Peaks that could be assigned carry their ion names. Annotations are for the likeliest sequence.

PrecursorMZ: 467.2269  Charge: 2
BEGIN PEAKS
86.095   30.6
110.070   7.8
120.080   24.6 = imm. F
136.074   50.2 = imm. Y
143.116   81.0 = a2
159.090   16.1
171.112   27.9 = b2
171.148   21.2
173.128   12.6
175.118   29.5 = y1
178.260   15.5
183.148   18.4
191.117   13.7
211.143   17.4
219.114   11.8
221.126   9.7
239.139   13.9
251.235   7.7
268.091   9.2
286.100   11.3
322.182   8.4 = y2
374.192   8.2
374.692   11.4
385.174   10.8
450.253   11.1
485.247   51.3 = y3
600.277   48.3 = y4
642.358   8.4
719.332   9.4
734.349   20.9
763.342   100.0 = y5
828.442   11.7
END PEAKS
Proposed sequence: AVYDYFR
Certainty: confident
Runners-up: none in contention
PTMs: none; Formula: C45H60N10O12; Theoretical neutral mass: 932.4392 Da; Backbone bonds with an ion: 5 of 6; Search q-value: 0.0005; Order taken from the database: A1-V2

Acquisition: Sample conditions: organism: Saccharomyces cerevisiae. Protease: trypsin. The spectra were recorded with HCD fragmentation.